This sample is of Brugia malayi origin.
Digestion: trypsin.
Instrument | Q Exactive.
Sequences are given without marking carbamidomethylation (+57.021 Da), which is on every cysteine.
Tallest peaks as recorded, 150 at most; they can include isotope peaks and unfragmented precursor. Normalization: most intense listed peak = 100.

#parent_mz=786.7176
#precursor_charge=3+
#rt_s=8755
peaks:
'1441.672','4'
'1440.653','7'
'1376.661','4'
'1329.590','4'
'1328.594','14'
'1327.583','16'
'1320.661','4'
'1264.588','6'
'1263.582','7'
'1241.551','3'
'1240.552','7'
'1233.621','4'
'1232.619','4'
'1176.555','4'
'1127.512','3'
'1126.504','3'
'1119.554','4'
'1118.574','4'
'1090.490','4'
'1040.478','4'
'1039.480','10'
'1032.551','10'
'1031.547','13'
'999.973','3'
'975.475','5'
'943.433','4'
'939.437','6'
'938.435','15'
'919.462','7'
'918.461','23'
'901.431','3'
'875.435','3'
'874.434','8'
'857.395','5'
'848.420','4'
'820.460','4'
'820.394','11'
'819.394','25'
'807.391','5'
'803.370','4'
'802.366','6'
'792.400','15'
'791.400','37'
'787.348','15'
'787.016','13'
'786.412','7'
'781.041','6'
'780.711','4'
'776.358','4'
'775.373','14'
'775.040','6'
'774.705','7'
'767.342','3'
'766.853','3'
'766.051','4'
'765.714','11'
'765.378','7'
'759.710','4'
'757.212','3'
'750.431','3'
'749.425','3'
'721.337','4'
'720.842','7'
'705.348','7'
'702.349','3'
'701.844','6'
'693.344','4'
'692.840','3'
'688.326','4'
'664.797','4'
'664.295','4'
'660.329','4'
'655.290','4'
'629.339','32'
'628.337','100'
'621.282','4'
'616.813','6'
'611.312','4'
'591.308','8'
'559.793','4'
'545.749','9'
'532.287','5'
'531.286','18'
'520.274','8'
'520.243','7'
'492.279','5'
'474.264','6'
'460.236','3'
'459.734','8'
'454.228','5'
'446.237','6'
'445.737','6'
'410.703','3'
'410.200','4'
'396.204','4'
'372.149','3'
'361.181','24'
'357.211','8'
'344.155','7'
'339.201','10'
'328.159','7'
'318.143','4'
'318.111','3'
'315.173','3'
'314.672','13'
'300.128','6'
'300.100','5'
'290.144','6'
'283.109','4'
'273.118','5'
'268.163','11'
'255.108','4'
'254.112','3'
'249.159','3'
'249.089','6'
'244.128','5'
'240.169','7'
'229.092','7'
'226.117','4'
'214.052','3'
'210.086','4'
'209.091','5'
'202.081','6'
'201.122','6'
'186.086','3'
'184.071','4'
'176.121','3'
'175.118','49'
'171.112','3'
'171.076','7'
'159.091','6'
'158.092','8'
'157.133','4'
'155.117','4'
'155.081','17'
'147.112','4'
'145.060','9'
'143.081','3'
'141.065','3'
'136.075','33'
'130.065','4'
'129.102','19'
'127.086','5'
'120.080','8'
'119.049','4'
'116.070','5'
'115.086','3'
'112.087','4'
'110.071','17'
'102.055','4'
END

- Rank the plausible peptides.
  KDLYANNVLSGGSTM[Oxidation]YPGIADR, confident, 99%

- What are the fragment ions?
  {"175.118": "y1", "290.144": "y2", "361.181": "y3", "474.264": "y4", "531.286": "y5", "628.337": "y6", "314.672": "y6++", "791.400": "y7", "396.204": "y7++", "938.435": "y8", "1039.480": "y9", "520.243": "y9++", "1126.504": "y10", "1240.552": "y12", "1327.583": "y13", "664.295": "y13++", "720.842": "y14++", "244.128": "b2", "357.211": "b3", "520.274": "b4", "591.308": "b5", "705.348": "b6", "819.394": "b7", "410.200": "b7++", "918.461": "b8", "459.734": "b8++", "1031.547": "b9", "1118.574": "b10", "559.793": "b10++", "1232.619": "b12", "616.813": "b12++", "660.329": "b13++", "158.092": "y1-NH3", "273.118": "y2-NH3", "344.155": "y3-NH3", "611.312": "y6-NH3", "874.434": "y8-CH4SO", "1176.555": "y12-CH4SO", "1263.582": "y13-CH4SO", "655.290": "y13-H2O++", "226.117": "b2-H2O", "339.201": "b3-H2O", "688.326": "b6-NH3", "802.366": "b7-NH3", "901.431": "b8-NH3", "701.844": "b14-H2O++", "857.395": "b16-NH3++", "492.279": "a4", "765.378": "p-CH4SO+++", "780.711": "p-H2O+++", "127.086": "int(PG-CO)", "145.060": "int(SG)", "155.081": "int(PG)", "171.112": "int(GI)", "184.071": "int(SGG-H2O)", "186.086": "int(AN)", "201.122": "int(LS)", "202.081": "int(SGG)", "229.092": "int(NN)", "249.089": "int(TM[Oxidation])", "268.163": "int(PGI)", "300.128": "int(ANN)", "318.143": "int(YPG)", "328.159": "int(NNV)", "454.228": "int(PGIAD)", "112.087": "R-NH3 immonium", "136.075": "Y immonium", "176.121": "y1 13C", "315.173": "y6++ 13C", "410.703": "b7++ 13C", "460.236": "b8++ 13C", "532.287": "y5 13C", "629.339": "y6 13C", "664.797": "y13++ 13C", "702.349": "b14-H2O++ 13C", "721.337": "y14++ 13C", "765.714": "p-CH4SO+++ 13C", "766.051": "p-CH4SO+++ 13C2", "781.041": "p-H2O+++ 13C", "792.400": "y7 13C", "803.370": "b7-NH3 13C", "820.394": "b7 13C", "875.435": "y8-CH4SO 13C", "919.462": "b8 13C", "939.437": "y8 13C", "1032.551": "b9 13C", "1040.478": "y9 13C", "1127.512": "y10 13C", "1233.621": "b12 13C", "1241.551": "y12 13C", "1264.588": "y13-CH4SO 13C", "1328.594": "y13 13C", "1329.590": "y13 13C2"}

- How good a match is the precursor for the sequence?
  Calculated m/z 786.7180 implies an error of -0.5 ppm.